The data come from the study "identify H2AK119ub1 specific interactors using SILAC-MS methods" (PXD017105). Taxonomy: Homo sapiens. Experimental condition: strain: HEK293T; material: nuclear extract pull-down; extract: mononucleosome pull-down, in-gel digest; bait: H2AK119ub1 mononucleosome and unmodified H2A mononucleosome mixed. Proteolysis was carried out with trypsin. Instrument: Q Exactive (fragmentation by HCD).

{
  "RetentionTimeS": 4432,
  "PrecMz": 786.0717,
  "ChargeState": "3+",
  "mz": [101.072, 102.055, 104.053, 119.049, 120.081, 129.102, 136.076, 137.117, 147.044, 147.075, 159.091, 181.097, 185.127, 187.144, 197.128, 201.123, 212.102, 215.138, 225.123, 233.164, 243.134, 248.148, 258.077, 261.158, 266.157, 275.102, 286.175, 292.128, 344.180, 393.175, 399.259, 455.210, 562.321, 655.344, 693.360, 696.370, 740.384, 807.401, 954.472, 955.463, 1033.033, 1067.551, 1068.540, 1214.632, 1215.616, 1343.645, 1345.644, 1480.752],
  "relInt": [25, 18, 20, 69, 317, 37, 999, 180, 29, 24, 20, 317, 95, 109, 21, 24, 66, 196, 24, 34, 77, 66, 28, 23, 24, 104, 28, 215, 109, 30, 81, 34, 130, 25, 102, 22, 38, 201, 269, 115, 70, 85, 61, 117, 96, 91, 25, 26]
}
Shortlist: {"YQTLELEK[Label:13C(6)15N(2)]EFLFNMYLTR[Label:13C(6)15N(4)]": 0.99}
Matched intensity: 76%
Bond coverage: 13 of 17
Observed mass: 2355.193 Da
Order not fixed by the main ion series: Y1-Q2, L4-E7
Annotated peaks:
| m/z | ion |
|---|---|
| 101.072 | imm(Q) |
| 102.055 | imm(E) |
| 104.053 | imm(M) |
| 120.081 | imm(F) |
| 136.076 | imm(Y) |
| 185.127 | y1 |
| 187.144 | int TL-CO |
| 197.128 | int TL-H2O |
| 215.138 | int TL |
| 225.123 | int LE-H2O |
| 233.164 | int FL-CO |
| 243.134 | int LE |
| 248.148 | int EK[Label:13C(6)15N(2)]-H2O |
| 261.158 | int FL |
| 266.157 | int EK[Label:13C(6)15N(2)] |
| 275.102 | b2-NH3 |
| 286.175 | y2 |
| 292.128 | b2 |
| 344.180 | int TLE |
| 393.175 | b3 |
| 399.259 | y3 |
| 562.321 | y4 |
| 655.344 | y15+++ |
| 693.360 | y5 |
| 740.384 | y11++ |
| 807.401 | y6 |
| 954.472 | y7 |
| 1033.033 | y16++ |
| 1067.551 | y8 |
| 1214.632 | y9 |
| 1343.645 | y10 |